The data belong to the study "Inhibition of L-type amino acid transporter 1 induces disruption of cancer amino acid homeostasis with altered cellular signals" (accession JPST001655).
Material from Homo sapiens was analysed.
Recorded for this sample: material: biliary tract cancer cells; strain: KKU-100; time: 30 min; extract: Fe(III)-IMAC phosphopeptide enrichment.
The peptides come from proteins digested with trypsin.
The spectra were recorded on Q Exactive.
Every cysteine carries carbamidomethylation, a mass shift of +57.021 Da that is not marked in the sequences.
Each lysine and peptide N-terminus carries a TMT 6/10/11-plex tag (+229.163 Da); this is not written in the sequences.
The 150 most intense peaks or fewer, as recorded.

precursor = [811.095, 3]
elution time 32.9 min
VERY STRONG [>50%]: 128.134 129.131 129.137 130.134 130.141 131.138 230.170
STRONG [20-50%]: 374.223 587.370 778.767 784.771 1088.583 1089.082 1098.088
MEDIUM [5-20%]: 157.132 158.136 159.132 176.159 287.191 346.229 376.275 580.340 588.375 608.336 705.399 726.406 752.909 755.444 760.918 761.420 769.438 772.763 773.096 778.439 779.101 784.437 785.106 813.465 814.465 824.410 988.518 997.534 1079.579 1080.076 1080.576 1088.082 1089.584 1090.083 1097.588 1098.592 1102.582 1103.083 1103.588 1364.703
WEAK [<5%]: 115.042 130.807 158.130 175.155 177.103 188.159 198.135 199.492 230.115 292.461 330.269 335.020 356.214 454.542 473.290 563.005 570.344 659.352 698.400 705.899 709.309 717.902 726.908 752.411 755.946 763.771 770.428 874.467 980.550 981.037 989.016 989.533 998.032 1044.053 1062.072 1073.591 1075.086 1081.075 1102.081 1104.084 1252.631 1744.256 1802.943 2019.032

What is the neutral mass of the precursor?
Computed: 2430.263 Da. Method: (m/z − 1.00728) × 3.

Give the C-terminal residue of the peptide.
K, lysine.

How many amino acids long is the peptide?
Number of residues: 16.

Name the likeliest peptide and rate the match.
{"GSPHSEGGKRS(ph)PEPNK": 0.99}

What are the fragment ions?
376.275 y1; 587.370 y3; 813.465 y5; 287.191 b1; 374.223 b2; 608.336 b4; 824.410 b6; 726.406 b10^2; 473.290 y2-NH3; 570.344 y3-NH3; 698.400 y4-H2O; 755.444 y10-H3PO4^2; 356.214 b2-H2O; 760.918 b11-H3PO4^2; 346.229 a2; 580.340 a4; 778.439 prec-H3PO4^3; 230.170 tag ion; 128.134 reporter; 129.131 reporter; 129.137 reporter; 130.134 reporter; 130.141 reporter; 131.138 reporter; 588.375 y3 13C; 726.908 b10^2 13C; 755.946 y10-H3PO4^2 13C; 761.420 b11-H3PO4^2 13C; 814.465 y5 13C

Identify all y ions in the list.
y1, y3 and y5.

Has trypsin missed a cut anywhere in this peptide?
The missed-cleavage count is 2, with no cut after K9 and R10.

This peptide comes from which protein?
Nuclear receptor corepressor 2 (NCOR2, Q9Y618), residues 2193 to 2208.

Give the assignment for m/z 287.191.
m/z 287.191 is b1: the first residue (G), charge 1+.